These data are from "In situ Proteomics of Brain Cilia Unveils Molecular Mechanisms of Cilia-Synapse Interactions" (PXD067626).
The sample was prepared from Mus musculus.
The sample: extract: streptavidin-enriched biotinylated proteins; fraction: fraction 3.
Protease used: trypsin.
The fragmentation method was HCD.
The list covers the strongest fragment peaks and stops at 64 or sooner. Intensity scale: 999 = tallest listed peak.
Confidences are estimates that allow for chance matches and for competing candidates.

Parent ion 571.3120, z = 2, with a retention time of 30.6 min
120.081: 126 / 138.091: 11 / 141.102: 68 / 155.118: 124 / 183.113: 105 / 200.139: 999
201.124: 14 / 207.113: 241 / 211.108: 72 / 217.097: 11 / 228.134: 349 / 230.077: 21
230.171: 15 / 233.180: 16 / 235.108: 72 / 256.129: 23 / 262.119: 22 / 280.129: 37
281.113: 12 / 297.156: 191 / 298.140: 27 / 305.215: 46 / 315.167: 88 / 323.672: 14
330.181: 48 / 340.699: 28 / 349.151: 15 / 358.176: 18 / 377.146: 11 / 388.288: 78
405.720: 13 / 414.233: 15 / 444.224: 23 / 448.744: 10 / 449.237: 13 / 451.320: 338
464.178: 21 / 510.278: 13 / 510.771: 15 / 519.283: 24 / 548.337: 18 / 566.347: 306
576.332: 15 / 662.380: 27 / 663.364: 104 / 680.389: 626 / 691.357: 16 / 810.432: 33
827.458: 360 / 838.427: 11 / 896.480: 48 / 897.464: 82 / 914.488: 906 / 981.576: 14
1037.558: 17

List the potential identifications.
#1 NISFNDK[+304.2071] [secure]

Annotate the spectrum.
  120.081 F immonium
  183.113 internal IS-H2O
  200.139 a2+
  201.124 internal IS
  207.113 internal SF-CO
  211.108 b2-NH3+
  217.097 internal SF-H2O
  228.134 b2+
  230.077 internal ND
  235.108 internal SF
  262.119 internal FN
  297.156 b3-H2O+
  298.140 b3-NH3+
  305.215 cleaved tag
  315.167 b3+
  349.151 internal SFN
  377.146 internal FND
  405.720 y4-NH3++
  414.233 y4++
  444.224 b4-H2O+
  448.744 y5-H2O++
  449.237 y5-NH3++
  451.320 y1+
  464.178 internal SFND
  548.337 y2-H2O+
  566.347 y2+
  662.380 y3-H2O+
  663.364 y3-NH3+
  680.389 y3+
  810.432 y4-NH3+
  827.458 y4+
  896.480 y5-H2O+
  897.464 y5-NH3+
  914.488 y5+